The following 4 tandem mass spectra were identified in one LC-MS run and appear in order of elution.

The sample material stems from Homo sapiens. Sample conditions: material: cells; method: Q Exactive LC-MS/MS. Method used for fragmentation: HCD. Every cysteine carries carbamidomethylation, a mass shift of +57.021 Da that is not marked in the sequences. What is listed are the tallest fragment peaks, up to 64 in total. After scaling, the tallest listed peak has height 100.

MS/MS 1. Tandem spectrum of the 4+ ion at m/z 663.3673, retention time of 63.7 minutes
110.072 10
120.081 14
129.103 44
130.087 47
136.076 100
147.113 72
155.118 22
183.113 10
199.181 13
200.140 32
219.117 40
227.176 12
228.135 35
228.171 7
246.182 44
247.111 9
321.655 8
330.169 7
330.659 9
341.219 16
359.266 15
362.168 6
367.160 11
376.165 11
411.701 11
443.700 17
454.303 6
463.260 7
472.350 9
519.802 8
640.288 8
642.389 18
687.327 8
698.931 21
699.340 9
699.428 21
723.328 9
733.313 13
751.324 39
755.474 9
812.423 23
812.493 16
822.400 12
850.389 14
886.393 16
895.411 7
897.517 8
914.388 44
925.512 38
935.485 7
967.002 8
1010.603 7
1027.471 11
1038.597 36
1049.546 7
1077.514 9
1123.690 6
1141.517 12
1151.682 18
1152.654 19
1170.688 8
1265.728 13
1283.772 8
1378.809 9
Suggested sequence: M[Oxidation]VSRCTYLNILLQTRSPEILVK, confident
Modified residues: oxidation on M1
Assigned peaks: 129.10 (y1-H2O), 130.09 (y1-NH3), 136.08 (imm(Y)), 147.11 (y1), 183.11 (b2-CH4SO), 199.18 (int IL-CO), 200.14 (int LN-CO), 219.12 (a2), 227.18 (int IL), 228.14 (int LN), 228.17 (y2-H2O), 246.18 (y2), 247.11 (b2), 341.22 (int LNI), 359.27 (y3), 367.16 (b6-H2O^2+), 376.17 (b6^2+), 454.30 (int LNIL), 472.35 (y4), 642.39 (y11^2+), 687.33 (b6-CH4SO), 698.93 (y12^2+), 699.43 (y12^2+ 13C), 723.33 (a6), 733.31 (b6-H2O), 751.32 (b6), 755.47 (y13^2+), 812.49 (y14^2+), 850.39 (b7-CH4SO), 886.39 (a7), 914.39 (b7), 1027.47 (b8), 1077.51 (b9-CH4SO), 1141.52 (b9), 1170.69 (y10), 1283.77 (y11)

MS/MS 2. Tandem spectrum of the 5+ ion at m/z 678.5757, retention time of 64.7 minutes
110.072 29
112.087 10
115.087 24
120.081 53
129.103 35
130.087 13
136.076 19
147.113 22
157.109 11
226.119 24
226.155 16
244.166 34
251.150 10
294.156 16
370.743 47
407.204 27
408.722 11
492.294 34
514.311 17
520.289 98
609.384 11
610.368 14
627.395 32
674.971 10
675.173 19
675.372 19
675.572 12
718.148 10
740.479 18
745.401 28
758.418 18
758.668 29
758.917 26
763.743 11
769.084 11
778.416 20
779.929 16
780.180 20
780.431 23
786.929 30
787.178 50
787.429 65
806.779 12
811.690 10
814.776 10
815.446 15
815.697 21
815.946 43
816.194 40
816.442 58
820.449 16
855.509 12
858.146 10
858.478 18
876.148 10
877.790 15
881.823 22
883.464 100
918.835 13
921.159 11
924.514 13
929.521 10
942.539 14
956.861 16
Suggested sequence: RYSIPQAIFAQRVLCRSQGTLSDLLRNPK via the M+1 peak, fairly confident
Modified residues: only the fixed ones
Assigned peaks: 112.09 (imm(R-NH3)), 120.08 (imm(F)), 129.10 (y1-H2O), 130.09 (y1-NH3), 136.08 (imm(Y)), 147.11 (y1), 226.12 (int PQ), 226.16 (y2-H2O), 244.17 (y2), 370.74 (y6^2+), 407.20 (b3), 408.72 (b7^2+), 492.29 (a4), 514.31 (y4), 520.29 (b4), 610.37 (y5-NH3), 627.40 (y5), 674.97 (parent-NH3^5+), 675.17 (parent-NH3^5+ 13C), 675.37 (parent-NH3^5+ 13C2), 675.57 (parent-NH3^5+ 13C3), 740.48 (y6), 745.40 (b6), 778.42 (b20^3+), 816.44 (b7), 820.45 (y21^3+), 855.51 (y7), 858.15 (y22^3+), 858.48 (y22^3+ 13C), 881.82 (y23^3+), 883.46 (b23^3+), 921.16 (b24^3+), 924.51 (y24^3+), 929.52 (b8), 942.54 (y8), 956.86 (y25^3+)

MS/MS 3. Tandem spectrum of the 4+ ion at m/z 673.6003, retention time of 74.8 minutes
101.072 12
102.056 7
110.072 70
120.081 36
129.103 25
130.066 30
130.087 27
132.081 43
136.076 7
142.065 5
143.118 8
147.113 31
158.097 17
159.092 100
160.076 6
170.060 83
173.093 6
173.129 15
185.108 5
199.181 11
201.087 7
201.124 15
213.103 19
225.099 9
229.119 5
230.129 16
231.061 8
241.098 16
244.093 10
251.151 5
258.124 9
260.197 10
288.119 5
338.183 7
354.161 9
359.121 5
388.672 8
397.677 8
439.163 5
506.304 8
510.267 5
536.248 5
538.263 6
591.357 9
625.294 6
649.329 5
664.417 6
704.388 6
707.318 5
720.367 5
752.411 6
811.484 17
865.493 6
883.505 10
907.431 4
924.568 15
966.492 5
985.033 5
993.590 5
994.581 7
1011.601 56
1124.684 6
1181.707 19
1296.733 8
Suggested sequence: WAESLHSLLDDQDGISLFRTFLK, fairly confident
Modified residues: none
Assigned peaks: 101.07 (imm(Q)), 102.06 (imm(E)), 110.07 (imm(H)), 120.08 (imm(F)), 129.10 (y1-H2O), 130.09 (y1-NH3), 147.11 (y1), 159.09 (imm(W)), 173.09 (int AE-CO), 173.13 (int SL-CO), 201.09 (int AE), 201.12 (int SL), 225.10 (int HS), 229.12 (int LD), 230.13 (a2), 231.06 (int DD), 244.09 (int DQ), 251.15 (int LH), 258.12 (b2), 260.20 (y2), 288.12 (int AES), 338.18 (int SLH), 359.12 (int DDQ), 506.30 (y8^2+), 510.27 (b9-H2O^2+), 591.36 (y10^2+), 625.29 (b11-H2O^2+), 664.42 (y5), 704.39 (y12-NH3^2+), 811.48 (y6), 924.57 (y7), 993.59 (y8-H2O), 994.58 (y8-NH3), 1011.60 (y8), 1124.68 (y9), 1181.71 (y10), 1296.73 (y11)

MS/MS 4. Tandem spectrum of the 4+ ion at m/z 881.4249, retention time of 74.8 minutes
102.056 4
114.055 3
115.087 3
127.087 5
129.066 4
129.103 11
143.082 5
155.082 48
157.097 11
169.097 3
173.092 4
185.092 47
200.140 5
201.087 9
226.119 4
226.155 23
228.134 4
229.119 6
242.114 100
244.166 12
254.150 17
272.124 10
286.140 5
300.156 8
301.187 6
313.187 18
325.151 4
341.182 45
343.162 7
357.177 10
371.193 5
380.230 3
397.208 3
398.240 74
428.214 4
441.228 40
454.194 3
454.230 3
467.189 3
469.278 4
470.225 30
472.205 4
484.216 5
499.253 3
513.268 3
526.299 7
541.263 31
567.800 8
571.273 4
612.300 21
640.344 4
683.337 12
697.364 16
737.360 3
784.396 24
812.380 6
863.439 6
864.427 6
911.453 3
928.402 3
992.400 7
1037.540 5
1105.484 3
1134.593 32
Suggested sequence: [Acetyl]-MAAGVEAAAEVAATEIKMEEESGAPGVPSGNGAPGPK, fairly confident
Modified residues: acetylation on the N-terminus
Assigned peaks: 102.06 (imm(E)), 129.10 (y1-H2O), 226.12 (int GAP), 226.16 (y2-H2O), 228.13 (int AGV), 242.11 (int PSG), 244.17 (y2), 254.15 (int PGV), 272.12 (int EAA), 286.14 (int GVE), 300.16 (int VEA), 301.19 (y3), 341.18 (int GVPS), 343.16 (int EAAA), 357.18 (int AGVE), 371.19 (int VEAA), 380.23 (y4-H2O), 398.24 (y4), 441.23 (y10^2+), 469.28 (y5), 484.22 (int PSGNGA), 526.30 (y6), 567.80 (y13^2+), 640.34 (y7), 697.36 (y8), 784.40 (y9), 863.44 (y10-H2O), 864.43 (y10-NH3), 1037.54 (y12), 1134.59 (y13)